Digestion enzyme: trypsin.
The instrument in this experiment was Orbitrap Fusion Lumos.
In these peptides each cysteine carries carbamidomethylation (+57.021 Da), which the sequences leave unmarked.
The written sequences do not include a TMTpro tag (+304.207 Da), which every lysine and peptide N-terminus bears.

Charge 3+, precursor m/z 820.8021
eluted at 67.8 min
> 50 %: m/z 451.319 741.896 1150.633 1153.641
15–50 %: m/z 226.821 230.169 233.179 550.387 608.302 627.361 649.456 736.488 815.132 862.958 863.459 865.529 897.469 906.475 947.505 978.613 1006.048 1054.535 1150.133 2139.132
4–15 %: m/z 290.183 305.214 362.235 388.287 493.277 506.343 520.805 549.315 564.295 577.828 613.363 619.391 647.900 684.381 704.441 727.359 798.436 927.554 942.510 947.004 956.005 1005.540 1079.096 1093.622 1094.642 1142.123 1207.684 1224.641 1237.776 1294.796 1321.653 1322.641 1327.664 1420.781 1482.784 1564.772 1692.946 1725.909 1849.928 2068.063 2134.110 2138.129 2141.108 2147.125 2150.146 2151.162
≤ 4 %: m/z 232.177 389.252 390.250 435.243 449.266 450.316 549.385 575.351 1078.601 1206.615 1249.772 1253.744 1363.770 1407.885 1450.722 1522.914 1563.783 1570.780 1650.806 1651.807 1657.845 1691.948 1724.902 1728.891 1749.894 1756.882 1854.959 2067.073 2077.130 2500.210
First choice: GMDKGGVNDLESVVK 99%
Mods: only the fixed ones; Formula: C88[13C]21H185N21[15N]6O33S; Theoretical neutral mass: 2459.3875 Da; Precursor mass error: -1.2 ppm; Bond coverage: 14 of 14; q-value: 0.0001; Neutral mass: 2459.384 Da; Residues whose order the peaks leave open: none
Interpreted peaks:
| m/z | ion |
|---|---|
| 451.32 | y1 |
| 741.90 | b9^2 |
| 550.39 | y2 |
| 736.49 | y4 |
| 863.46 | b11^2 isotope |
| 608.30 | b3 |
| 862.96 | b11^2 |
| 906.48 | b12^2 |
| 627.36 | b7^2 |
| 865.53 | y5 |
| 947.51 | b13-H2O^2 isotope |
| 1006.05 | b14^2 isotope |
| 978.61 | y6 |
| 649.46 | y3 |
| 815.13 | precursor-NH3^3 |
| 897.47 | b12-H2O^2 |
| 798.44 | b10^2 |
| 305.21 | cleaved tag |
| 684.38 | b8^2 |
| 1005.54 | b14^2 |
| 577.83 | b6^2 |
| 956.01 | b13^2 |
| 947.00 | b13-H2O^2 |
| 1207.68 | y8 |
| 549.32 | b5^2 |
| 362.24 | b1 |
| 493.28 | b2 |
| 520.81 | b4^2 |
| 1482.78 | b9 |
| 1420.78 | y11 |
| 1725.91 | b11 isotope |
| 1363.77 | y10 |
| 1724.90 | b11 |